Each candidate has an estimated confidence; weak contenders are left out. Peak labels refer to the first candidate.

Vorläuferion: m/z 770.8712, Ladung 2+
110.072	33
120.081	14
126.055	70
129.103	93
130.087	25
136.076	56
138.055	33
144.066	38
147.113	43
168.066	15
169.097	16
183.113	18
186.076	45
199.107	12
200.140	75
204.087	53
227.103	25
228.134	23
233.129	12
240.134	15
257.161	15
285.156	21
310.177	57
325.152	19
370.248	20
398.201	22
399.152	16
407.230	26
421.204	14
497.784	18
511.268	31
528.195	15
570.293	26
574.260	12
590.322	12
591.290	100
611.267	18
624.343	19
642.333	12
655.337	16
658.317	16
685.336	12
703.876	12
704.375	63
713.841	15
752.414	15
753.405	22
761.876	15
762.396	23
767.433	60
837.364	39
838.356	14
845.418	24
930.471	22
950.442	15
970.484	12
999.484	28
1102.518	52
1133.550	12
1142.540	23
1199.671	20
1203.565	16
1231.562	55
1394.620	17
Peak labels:
mz,ion
147.11,y1 +K
310.18,y2 +Y
611.27,y5 +GDE
837.36,y7 +PE
950.44,y8 +I
591.29,b5
704.38,b6 +I
930.47,b8 +PE
1102.52,b10 +GD
1231.56,b11 +E
1394.62,b12 +Y
129.10,y1-H2O
130.09,y1-NH3
574.26,b5-NH3
1203.57,a11
399.15,internal PEGD
528.20,internal PEGDE
136.08,Y immonium
What it could be:
  RGYVDIPEGDEYK (confidence 99%)
Molecular formula: C68H101N17O24
Calculated mass: 1539.7205 Da
Precursor mass error: +4.7 ppm
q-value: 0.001
Precursor neutral mass: 1539.728 Da
Residues the ladder does not order: R1-D5, P7-E8, G9-D10

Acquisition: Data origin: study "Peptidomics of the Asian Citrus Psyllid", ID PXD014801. This one is from Diaphorina citri. Prep note: protease digestion skipped. What were the spectra measured on? Orbitrap Fusion Lumos.